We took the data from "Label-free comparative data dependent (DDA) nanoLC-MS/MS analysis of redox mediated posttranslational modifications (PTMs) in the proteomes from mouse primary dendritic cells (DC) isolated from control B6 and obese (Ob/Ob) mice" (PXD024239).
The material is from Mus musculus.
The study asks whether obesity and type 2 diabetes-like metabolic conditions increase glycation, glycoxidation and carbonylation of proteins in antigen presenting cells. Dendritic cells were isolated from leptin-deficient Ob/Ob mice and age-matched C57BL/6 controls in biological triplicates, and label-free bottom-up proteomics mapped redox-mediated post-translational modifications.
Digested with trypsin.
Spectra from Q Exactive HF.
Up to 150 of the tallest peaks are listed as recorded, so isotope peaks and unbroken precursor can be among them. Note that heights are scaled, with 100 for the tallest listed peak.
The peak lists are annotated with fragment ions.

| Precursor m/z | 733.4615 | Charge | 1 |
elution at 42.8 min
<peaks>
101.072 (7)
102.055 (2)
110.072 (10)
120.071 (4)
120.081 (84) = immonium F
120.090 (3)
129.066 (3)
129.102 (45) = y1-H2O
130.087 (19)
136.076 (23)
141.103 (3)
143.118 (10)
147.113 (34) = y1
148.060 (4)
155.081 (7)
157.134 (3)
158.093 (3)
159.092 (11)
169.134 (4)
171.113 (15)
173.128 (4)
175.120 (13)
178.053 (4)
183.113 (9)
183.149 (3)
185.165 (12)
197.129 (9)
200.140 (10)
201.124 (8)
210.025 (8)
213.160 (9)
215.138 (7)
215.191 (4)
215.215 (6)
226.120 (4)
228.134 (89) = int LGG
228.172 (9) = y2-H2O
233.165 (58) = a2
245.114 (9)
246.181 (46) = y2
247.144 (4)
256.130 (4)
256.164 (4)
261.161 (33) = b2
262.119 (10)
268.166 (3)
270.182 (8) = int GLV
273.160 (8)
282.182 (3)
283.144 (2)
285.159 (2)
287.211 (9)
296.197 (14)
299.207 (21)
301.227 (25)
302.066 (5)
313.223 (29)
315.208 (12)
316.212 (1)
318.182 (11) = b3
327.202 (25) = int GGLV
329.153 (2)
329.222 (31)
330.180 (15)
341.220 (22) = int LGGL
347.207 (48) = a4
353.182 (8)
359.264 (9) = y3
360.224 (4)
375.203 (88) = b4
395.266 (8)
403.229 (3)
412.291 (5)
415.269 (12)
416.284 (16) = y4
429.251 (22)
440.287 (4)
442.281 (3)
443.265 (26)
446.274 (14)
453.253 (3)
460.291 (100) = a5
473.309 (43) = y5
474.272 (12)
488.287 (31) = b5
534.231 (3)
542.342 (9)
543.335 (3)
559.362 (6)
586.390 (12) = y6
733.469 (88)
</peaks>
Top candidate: FLGGLVK, 0.99
Molecular formula: C36H60N8O8
Theoretical neutral mass: 732.4534 Da
Cleavages seen: 6 of 6
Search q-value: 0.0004
Taxon: Mus musculus
Measured neutral mass: 732.454 Da
Order taken from the database: none